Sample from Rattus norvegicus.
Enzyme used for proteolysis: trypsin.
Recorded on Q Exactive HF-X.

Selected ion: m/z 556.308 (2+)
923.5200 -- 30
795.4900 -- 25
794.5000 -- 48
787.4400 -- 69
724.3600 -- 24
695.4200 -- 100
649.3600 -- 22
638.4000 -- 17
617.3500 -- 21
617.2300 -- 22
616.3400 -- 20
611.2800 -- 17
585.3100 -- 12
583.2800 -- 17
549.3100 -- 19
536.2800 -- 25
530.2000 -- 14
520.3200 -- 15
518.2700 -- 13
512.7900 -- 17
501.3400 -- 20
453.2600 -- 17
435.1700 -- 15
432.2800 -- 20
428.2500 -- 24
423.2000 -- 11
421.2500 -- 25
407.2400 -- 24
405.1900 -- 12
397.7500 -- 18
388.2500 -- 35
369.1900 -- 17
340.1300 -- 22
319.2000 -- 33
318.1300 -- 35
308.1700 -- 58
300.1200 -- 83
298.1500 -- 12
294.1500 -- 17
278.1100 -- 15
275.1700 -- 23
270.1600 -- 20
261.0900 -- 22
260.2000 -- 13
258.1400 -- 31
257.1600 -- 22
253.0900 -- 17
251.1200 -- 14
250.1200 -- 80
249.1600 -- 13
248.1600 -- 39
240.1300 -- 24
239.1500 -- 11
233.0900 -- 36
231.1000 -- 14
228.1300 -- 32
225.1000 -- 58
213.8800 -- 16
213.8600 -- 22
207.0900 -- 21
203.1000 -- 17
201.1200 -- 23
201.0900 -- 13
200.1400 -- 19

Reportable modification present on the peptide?
No, none to report.

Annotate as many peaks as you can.
275.17 y2 | 388.25 y3 | 501.34 y4 | 638.40 y5 | 695.42 y6 | 794.50 y7 | 397.75 y7++ | 923.52 y8 | 512.79 y9++ | 318.13 b3 | 611.28 b6 | 724.36 b7 | 257.16 y2-H2O | 258.14 y2-NH3 | 453.26 y8-H2O++ | 300.12 b3-H2O | 583.28 a6 | 308.17 internal-GHL | 407.24 internal-VGHL | 423.20 internal-EVGH

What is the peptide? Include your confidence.
STEVGHLIQK, 0.99

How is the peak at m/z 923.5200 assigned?
The m/z 923.5200 peak is y8, meaning the last 8 residues (EVGHLIQK), charge 1+.

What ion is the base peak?
m/z 695.4200 corresponds to y6, i.e. the last 6 residues (GHLIQK), charge 1+.